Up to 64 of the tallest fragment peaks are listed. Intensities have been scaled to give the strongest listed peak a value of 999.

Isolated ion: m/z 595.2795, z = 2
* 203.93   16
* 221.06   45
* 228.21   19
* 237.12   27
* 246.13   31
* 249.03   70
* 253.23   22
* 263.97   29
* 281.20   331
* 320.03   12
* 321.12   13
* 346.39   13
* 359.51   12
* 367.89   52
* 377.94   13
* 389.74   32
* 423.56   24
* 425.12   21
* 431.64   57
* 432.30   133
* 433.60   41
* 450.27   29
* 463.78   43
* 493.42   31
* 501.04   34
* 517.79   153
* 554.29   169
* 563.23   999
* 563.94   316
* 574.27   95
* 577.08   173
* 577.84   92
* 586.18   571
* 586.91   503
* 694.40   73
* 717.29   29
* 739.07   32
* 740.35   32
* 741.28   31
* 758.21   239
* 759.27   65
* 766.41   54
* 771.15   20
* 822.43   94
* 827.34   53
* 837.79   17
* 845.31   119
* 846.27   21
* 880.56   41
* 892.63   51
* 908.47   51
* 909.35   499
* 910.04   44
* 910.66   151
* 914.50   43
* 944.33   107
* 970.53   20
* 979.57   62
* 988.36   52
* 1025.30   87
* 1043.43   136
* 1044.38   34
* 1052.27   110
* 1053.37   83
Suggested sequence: HE[+14.0157]SQM[+15.9949]DSVVK
How sure: fairly high, 90%
Chemical formula: C48H80N14O19S | Monoisotopic mass: 1188.5445 Da | Share of listed intensity explained: 45% | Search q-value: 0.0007 | Source protein: Receptor expression-enhancing protein 5 (REEP5, Q00765) | Organism: Homo sapiens | Observed mass: 1188.544 Da | Order not fixed by the main ion series: M5-D6
Peak annotations:
228.21 y2-H2O+
246.13 y2+
253.23 a2+
281.20 b2+
432.30 y4+
517.79 y9-H2O++
586.18 prec-H2O++
694.40 y6+
740.35 b6-H2O+
758.21 b6+
759.27 b6+ iso1
822.43 y7+
827.34 b7-H2O+
845.31 b7+
846.27 b7+ iso1
909.35 y8+
944.33 b8+
1025.30 b9-H2O+
1043.43 b9+
1044.38 b9+ iso1
1052.27 y9+
1053.37 y9+ iso1

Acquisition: The sample was sourced from Homo sapiens. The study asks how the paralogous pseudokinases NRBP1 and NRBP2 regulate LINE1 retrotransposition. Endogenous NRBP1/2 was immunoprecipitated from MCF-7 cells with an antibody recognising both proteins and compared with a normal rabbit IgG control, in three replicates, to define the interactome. The peptides come from proteins digested with trypsin. Fragments were measured at unit resolution, so match them within 0.5 m/z.